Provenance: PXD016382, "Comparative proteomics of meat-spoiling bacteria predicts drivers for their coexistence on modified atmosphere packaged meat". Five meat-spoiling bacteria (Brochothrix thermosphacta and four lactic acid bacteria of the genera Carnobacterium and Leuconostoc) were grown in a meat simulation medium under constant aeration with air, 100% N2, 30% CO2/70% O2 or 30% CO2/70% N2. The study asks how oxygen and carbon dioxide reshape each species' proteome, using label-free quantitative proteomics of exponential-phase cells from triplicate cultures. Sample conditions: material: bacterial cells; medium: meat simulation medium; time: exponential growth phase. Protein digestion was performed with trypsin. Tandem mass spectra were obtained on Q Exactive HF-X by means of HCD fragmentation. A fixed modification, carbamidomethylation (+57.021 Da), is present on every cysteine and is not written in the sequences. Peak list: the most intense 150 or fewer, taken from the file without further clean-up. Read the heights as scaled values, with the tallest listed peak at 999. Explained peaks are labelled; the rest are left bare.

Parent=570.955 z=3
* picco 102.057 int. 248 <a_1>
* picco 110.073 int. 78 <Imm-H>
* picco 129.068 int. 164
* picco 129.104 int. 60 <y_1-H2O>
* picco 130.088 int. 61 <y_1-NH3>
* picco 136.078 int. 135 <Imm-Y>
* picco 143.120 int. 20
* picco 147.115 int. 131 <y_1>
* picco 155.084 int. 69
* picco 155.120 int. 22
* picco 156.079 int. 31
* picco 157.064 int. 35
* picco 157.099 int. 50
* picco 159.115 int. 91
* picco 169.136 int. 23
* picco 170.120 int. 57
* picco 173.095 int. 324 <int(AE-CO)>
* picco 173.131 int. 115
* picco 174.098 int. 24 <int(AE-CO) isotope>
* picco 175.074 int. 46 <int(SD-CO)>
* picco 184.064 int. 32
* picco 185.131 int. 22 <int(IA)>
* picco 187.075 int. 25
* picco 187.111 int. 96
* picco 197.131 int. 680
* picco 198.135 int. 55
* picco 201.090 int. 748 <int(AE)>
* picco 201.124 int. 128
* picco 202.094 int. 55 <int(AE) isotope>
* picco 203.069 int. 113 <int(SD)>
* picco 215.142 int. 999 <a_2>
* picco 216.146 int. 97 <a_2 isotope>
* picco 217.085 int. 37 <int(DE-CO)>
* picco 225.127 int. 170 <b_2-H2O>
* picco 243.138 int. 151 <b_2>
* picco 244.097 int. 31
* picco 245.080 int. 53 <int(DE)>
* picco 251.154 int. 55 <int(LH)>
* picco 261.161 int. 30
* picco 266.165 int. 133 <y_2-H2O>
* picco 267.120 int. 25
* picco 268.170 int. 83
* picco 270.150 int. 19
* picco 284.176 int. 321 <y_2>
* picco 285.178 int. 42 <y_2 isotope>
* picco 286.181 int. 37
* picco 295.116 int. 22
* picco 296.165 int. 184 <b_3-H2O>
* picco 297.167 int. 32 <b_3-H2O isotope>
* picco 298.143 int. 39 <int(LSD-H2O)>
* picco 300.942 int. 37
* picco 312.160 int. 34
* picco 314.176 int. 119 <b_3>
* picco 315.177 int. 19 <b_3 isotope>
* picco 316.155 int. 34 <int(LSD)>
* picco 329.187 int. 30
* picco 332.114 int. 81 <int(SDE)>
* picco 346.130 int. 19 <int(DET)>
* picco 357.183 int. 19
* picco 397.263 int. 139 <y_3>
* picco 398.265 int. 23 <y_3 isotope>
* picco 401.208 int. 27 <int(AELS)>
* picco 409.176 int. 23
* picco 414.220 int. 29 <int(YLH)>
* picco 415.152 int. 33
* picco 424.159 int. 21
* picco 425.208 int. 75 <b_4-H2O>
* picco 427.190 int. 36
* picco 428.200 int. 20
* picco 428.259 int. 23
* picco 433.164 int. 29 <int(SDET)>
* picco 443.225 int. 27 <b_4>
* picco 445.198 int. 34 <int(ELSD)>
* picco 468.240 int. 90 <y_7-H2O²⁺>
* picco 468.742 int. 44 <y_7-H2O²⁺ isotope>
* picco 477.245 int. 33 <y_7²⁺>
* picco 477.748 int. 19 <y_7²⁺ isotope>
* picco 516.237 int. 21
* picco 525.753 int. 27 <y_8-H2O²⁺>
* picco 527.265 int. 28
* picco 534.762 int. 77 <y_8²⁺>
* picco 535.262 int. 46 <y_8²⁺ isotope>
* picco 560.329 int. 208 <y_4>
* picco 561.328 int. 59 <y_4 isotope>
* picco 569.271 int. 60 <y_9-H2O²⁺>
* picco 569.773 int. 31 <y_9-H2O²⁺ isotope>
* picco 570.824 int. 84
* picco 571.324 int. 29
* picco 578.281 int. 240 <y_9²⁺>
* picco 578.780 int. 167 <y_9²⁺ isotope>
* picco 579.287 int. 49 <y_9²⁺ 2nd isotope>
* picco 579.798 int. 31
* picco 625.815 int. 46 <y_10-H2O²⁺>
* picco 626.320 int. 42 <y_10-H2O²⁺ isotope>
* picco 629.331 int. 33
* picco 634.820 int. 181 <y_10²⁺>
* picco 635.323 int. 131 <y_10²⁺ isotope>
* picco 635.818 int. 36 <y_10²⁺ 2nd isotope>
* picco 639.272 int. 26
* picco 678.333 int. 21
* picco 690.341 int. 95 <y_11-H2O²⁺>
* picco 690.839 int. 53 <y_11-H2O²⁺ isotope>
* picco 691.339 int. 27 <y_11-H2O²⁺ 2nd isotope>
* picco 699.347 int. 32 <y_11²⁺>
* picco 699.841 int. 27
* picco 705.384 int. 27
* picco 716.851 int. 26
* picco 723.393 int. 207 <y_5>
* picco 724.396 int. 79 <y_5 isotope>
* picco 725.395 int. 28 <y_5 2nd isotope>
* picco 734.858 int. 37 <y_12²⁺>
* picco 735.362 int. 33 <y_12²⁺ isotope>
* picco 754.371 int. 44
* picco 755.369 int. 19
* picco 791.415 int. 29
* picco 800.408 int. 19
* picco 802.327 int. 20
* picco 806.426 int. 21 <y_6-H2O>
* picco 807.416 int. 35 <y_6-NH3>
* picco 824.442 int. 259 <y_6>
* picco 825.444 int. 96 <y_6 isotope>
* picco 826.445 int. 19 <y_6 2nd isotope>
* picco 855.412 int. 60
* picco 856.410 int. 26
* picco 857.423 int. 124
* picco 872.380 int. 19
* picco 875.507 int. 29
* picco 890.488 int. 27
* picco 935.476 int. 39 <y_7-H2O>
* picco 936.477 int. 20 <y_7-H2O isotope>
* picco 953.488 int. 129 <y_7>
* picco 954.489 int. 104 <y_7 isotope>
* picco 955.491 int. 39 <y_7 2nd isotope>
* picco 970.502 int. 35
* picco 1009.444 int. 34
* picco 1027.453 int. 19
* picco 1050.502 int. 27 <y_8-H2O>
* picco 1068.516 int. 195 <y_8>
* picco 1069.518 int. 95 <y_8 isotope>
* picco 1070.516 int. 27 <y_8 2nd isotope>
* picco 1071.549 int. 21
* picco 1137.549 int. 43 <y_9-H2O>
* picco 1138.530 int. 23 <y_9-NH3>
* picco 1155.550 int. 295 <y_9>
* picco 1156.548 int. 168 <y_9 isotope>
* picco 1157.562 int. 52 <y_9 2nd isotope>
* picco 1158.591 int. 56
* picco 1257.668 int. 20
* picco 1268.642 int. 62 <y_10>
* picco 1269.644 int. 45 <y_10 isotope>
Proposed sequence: EIAELSDETYYLHK (prob. 99%)
Molecular formula: C77H115N17O27 | Share of listed intensity explained: 74% | Cleavages seen: 12 of 13 | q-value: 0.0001 | Protein match: ABC transporter ATP-binding protein (yclH, A0A1D2LP82) | Residues: 204-217 | Observed mass: 1709.843 Da
Likely also present: VGEGIVSTIGSSVEHNK (3+), giving b_2 157.099, y_2 261.161, y_4 527.265, y_7 800.408, y_8 857.423, y_11 1158.591, y_12 1257.668